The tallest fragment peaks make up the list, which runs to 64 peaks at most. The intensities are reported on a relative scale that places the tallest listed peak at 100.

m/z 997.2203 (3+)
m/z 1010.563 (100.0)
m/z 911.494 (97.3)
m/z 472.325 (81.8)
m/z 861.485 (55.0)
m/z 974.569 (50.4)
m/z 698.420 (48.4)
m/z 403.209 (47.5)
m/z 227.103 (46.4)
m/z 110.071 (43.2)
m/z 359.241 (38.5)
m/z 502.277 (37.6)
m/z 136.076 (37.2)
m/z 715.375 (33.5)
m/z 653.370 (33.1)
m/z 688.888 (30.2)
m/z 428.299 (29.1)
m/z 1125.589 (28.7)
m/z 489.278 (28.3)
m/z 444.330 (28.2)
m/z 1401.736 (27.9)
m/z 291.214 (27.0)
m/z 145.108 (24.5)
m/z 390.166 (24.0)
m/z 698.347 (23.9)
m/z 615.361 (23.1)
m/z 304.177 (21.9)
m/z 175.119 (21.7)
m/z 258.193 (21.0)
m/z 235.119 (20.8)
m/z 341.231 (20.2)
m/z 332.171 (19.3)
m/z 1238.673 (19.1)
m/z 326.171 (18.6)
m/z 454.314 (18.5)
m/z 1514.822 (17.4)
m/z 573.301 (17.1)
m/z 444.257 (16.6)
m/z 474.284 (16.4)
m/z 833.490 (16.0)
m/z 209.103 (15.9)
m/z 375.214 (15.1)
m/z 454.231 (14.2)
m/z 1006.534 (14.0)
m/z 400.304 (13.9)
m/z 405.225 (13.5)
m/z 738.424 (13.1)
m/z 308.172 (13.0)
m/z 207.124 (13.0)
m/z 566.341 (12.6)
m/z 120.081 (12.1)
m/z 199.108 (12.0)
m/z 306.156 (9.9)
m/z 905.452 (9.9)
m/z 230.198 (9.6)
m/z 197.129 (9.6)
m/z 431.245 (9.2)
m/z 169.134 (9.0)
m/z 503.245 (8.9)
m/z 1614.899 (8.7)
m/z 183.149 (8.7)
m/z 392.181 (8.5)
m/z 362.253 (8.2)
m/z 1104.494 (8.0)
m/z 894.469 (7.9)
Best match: (+144.10)-LTLPEYLPPHAVIYIDVPVPEVQSR, near certain
Error: -1.9 ppm | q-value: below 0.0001 | Observed mass: 2988.639 Da
Labelled peaks: 110.071 is immonium H, 136.076 is immonium Y, 145.108 is cleaved tag, 169.134 is int VP-CO, 175.119 is y1+, 197.129 is int VP, 199.108 is int PE-CO, 207.124 is int PH-CO, 209.103 is int HA, 227.103 is int PE, 230.198 is a1+, 235.119 is int PH, 258.193 is b1+, 306.156 is int PHA, 308.172 is int HAV, 326.171 is int VPE, 332.171 is int PPH, 341.231 is b2-H2O+, 359.241 is b2+, 390.166 is int PEY, 392.181 is int YID, 403.209 is int PPHA, 405.225 is int PHAV, 444.330 is a3+, 454.231 is int PEVQ, 454.314 is b3-H2O+, 472.325 is b3+, 489.278 is y4+, 502.277 is int PPHAV, 615.361 is int PPHAVI, 653.370 is b10++, 688.888 is b11++, 698.347 is y6-NH3+, 698.420 is b5+, 715.375 is y6+, 738.424 is b12++, 833.490 is a6+, 861.485 is b6+, 894.469 is y8-NH3+, 911.494 is y8+, 974.569 is b7+, 1010.563 is y9+, 1125.589 is y10+, 1238.673 is y11+, 1401.736 is y12+, 1514.822 is y13+

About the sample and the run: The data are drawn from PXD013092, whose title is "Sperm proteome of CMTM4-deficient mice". The sample under study is from Mus musculus. Sample details: material: sperm; itraq mix: Cmtm4 knockout and wild type. Enzymatic digestion was performed using trypsin. Recorded on Q Exactive.